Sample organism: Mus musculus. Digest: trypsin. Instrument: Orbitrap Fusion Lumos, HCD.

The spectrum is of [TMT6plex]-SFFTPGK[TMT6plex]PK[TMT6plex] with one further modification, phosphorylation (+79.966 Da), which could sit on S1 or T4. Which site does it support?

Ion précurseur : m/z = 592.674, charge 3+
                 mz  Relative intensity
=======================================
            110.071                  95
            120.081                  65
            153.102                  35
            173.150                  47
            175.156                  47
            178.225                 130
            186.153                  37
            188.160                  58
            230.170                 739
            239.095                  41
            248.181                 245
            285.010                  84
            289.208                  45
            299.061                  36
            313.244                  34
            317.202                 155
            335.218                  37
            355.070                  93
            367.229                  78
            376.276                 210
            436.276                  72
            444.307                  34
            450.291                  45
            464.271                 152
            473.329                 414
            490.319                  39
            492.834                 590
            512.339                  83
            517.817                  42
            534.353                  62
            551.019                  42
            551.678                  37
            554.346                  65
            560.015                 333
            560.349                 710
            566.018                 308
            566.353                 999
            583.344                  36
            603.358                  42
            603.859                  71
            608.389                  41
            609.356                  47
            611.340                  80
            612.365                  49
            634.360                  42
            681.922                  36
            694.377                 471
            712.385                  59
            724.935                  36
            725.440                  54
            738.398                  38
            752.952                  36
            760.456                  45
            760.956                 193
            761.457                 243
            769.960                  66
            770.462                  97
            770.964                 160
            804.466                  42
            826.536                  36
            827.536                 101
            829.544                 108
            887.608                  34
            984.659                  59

The evidence from b1 at 317.202, b2 at 464.271 and b3 at 611.340 fits T4 and not S1. T4 bears the modification, and the peptide is [TMT6plex]-SFFT[Phospho]PGK[TMT6plex]PK[TMT6plex].

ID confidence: firm
Peak identities: 120.081 imm F; 230.170 cleaved tag; 289.208 a1; 317.202 b1; 376.276 y1; 436.276 a2; 444.307 y4²⁺; 464.271 b2; 473.329 y2; 492.834 y5²⁺; 512.339 internal PGK[TMT6plex]; 534.353 y6-H3PO4²⁺; 560.015 p-H3PO4³⁺; 583.344 y6²⁺; 603.358 b7-H3PO4²⁺; 611.340 b3; 694.377 b4-H3PO4; 887.608 y4; 984.659 y5